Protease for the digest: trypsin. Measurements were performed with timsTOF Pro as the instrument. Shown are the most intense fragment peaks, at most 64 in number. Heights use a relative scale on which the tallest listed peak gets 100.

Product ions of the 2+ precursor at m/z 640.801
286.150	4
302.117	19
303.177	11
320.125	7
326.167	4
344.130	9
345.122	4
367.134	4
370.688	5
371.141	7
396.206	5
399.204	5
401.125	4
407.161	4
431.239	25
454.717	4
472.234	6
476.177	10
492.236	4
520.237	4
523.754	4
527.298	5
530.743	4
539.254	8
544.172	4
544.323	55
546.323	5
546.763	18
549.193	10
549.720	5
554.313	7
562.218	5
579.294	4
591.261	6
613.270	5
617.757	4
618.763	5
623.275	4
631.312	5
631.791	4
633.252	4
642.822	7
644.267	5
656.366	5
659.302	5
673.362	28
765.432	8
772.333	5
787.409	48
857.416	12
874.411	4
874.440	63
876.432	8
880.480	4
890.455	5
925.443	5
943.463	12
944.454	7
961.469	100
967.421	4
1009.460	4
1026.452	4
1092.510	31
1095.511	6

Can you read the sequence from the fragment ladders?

In neutral form, the 2+ precursor at m/z 640.801 has a mass of 1279.587 Da.

y series, C-terminal residue first, counted from water plus a proton (19.018):
y2 303.177: +284.159 = a gap that could be Q + R
y3 431.239: +128.062 = Q
y4 544.323: +113.084 = L/I
y5 673.362: +129.039 = E
y6 787.409: +114.047 = N
y7 874.440: +87.031 = S
y8 961.469: +87.029 = S
y9 1092.510: +131.041 = M
Last y ion to whole peptide (MH+): 188.08 = a gap that could be S + T

Series: b; read from: N-terminus; start: a proton (1.007):
b? 320.125: +319.118 = unidentified residues
b? 407.161: +87.036 = S

Combined: {188.08}MSSNELQ{284.159}. These steps give only the mass of each gap. Mass does not tell L from I, so L stands for either.

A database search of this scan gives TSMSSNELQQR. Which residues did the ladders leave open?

Gap 188.08 -> TS (188.080)
Gap 284.159 -> QR (284.160)
Peptide mass: 1279.583 Da (calculated).

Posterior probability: 99%
Fragment ions:
961.469: y8
874.440: y7
544.323: y4
787.409: y6
1092.510: y9
673.362: y5
431.239: y3
302.117: b3-H2O
546.763: y9^2
857.416: y7-NH3
943.463: y8-H2O
303.177: y2
476.177: b5-H2O
944.454: y8-NH3
320.125: b3
472.234: y8-H2O^2
527.298: y4-NH3
286.150: y2-NH3
407.161: b4
631.791: precursor-H2O^2